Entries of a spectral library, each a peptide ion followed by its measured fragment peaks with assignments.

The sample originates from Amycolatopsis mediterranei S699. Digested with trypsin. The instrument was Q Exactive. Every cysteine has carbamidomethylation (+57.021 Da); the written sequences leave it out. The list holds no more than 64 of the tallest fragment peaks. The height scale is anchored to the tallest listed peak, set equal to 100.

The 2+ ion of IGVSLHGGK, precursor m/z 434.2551
70.07	14	?
72.08	38	imm V
83.41	3	?
84.08	4	imm K-NH3
86.10	100	imm L/I
98.98	6	?
110.07	6	imm H
129.10	11	y(1)-H2O
136.07	12	?
143.12	4	a(2)
154.09	25	?
171.11	15	b(2)
172.10	11	?
178.05	13	?
197.13	19	?
207.80	23	?
207.83	7	?
210.02	4	?
235.14	4	?
242.66	5	?
261.15	4	y(3)
288.19	10	?
303.66	5	?
398.21	14	y(4)
598.33	25	y(6)
606.32	4	?
754.42	27	y(8)
755.41	13	?
How sure: 0.99

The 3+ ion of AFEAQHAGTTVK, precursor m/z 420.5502
89.07	2	?
101.07	8	imm Q
102.06	3	imm E
110.07	15	imm H
120.08	100	imm F
129.07	2	int. AG
129.10	18	y(1)-H2O
130.09	14	y(1)-NH3
147.11	23	y(1)
155.08	3	?
173.09	4	?
175.12	3	?
183.08	5	?
191.12	53	a(2)
200.10	4	int. AQ
209.10	3	int. HA
209.18	2	?
210.03	21	?
219.11	9	b(2)
246.18	5	y(2)
249.10	3	?
249.12	8	int. FE-CO
277.12	6	int. FE
308.17	2	?
311.13	2	?
337.16	2	int. AQH
347.23	2	y(3)
348.16	2	b(3)
357.20	7	y(7)(2+)
412.23	3	y(8)-H2O(2+)
412.72	6	?
413.22	5	?
439.22	2	?
439.73	2	?
448.19	3	?
450.21	2	?
456.75	3	y(9)(2+)
457.25	8	?
461.25	2	?
466.21	2	int. EAQH
474.23	2	?
503.76	2	?
504.25	2	?
505.30	8	y(5)
512.26	4	y(10)-H2O(2+)
512.77	16	?
519.23	2	?
521.27	3	y(10)(2+)
521.77	9	?
535.77	2	?
537.24	3	?
568.29	2	?
576.33	12	y(6)
595.31	4	?
713.39	10	y(7)
714.40	12	?
743.33	2	?
760.34	4	?
761.33	4	?
778.35	2	?
779.35	4	?
825.43	2	?
842.45	2	?
913.49	3	?
How sure: 0.99